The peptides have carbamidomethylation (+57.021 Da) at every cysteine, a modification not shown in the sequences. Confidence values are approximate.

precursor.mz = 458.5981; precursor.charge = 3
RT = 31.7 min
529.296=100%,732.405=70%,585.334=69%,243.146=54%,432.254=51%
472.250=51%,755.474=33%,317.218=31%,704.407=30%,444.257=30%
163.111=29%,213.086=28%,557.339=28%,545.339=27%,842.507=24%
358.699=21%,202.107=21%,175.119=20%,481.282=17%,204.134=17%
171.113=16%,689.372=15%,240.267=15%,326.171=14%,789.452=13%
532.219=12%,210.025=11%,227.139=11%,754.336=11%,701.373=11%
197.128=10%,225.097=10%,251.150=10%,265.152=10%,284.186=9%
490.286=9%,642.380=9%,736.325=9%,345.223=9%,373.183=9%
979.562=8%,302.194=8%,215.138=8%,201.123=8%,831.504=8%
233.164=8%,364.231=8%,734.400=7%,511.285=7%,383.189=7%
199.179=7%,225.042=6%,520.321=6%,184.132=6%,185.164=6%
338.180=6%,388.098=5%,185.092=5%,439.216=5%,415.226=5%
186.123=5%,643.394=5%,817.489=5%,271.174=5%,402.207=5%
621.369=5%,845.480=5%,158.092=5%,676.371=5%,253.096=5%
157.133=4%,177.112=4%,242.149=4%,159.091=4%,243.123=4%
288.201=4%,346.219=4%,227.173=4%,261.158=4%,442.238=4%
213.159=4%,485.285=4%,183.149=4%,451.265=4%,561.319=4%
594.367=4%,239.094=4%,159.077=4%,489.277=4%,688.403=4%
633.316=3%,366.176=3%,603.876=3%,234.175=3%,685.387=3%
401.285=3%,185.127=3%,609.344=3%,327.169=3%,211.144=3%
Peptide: RESVIFIPDLGK - 99%
Molecular formula: C63H104N16O18
Calculated monoisotopic mass: 1372.7715 Da
Mass error: +0.7 ppm
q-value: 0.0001
Residues whose order the peaks leave open: E2-S3, P8-D9, G11-K12
Fragment ions:
ion	m/z
y2-H2O	186.12
y2	204.13
y5++	265.15
y3	317.22
IPD internal	326.17
b3	373.18
PDLG internal	383.19
a4	444.26
b4	472.25
y5-H2O	511.29
y5	529.30
a5	557.34
b5	585.33
y11++	609.34
y6	642.38
a6	704.41
b6	732.41
y7	789.45
a7	817.49
b7	845.48

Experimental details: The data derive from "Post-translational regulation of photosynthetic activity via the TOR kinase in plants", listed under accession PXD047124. Species: Nicotiana benthamiana. Proteolysis was carried out with trypsin. MS instrument: Q Exactive | fragmentation: HCD.